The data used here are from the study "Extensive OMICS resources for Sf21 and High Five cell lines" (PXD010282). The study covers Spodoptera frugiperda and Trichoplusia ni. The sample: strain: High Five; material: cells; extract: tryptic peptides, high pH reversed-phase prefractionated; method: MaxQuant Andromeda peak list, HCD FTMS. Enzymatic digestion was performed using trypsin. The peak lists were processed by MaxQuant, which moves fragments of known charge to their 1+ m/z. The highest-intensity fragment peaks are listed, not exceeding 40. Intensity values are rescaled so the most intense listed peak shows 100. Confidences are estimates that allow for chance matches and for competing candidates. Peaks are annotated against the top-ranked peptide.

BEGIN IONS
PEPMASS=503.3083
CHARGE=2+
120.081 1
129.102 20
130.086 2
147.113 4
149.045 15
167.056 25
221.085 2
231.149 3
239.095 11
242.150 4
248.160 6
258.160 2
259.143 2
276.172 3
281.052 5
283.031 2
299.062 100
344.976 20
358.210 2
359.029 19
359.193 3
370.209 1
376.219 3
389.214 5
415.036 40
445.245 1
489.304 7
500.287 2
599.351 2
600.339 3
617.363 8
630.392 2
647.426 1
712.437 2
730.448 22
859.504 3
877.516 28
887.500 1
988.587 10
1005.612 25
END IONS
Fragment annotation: 147.113 = y1 | 248.160 = y2 | 376.219 = y3 | 489.304 = y4 | 617.363 = y5 | 730.448 = y6 | 877.516 = y7 | 276.172 = b2 | 630.392 = b5 | 859.504 = b7 | 129.102 = y1-H2O | 130.086 = y1-NH3 | 358.210 = y3-H2O | 359.193 = y3-NH3 | 599.351 = y5-H2O | 600.339 = y5-NH3 | 712.437 = y6-H2O | 258.160 = b2-H2O | 259.143 = b2-NH3 | 500.287 = b4-NH3 | 1005.612 = prec | 370.209 = int(QLQ) | 120.081 = imm F
Call: KFIQLQTK 99%
Modifications: none
Mass error: +0.2 ppm
Share of listed intensity explained: 37%
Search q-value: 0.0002
Protein's organism: Trichoplusia ni
Neutral mass: 1004.602 Da
Order not fixed by the main ion series: none